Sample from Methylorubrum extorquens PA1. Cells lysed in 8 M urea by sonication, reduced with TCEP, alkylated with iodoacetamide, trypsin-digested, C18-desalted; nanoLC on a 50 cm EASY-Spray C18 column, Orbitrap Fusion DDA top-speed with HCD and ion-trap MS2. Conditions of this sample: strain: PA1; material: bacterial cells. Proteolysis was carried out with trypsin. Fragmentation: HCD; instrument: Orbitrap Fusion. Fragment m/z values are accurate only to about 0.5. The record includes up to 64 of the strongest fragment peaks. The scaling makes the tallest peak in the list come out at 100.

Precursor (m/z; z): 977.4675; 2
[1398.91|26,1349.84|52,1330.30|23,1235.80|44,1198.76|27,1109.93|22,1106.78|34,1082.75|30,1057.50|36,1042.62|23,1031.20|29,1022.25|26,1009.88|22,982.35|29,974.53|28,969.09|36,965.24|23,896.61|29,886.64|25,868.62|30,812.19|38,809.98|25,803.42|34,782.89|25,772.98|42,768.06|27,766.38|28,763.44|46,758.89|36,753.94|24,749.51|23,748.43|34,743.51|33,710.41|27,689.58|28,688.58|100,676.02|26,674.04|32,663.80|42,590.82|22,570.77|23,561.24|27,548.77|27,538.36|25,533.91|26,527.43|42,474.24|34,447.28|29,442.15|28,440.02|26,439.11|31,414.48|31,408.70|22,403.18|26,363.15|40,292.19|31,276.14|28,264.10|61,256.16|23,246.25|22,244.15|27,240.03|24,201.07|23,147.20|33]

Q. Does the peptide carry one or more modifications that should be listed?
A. No reportable modification.

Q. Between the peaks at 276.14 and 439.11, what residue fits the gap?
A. That is a gap of 162.97, so it matches tyrosine (Y) (residue mass 163.06).

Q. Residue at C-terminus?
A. Lysine, written K.

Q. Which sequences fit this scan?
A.
#1 QYAEINNFYTATVYEK | firm, 99%

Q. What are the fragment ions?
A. 147.20 (y1); 276.14 (y2); 439.11 (y3); 538.36 (y4); 710.41 (y6); 974.53 (y8); 1235.80 (y10); 1349.84 (y11); 292.19 (b2); 363.15 (b3); 474.24 (b4-H2O); 264.10 (a2)

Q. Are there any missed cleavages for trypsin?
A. No site was missed.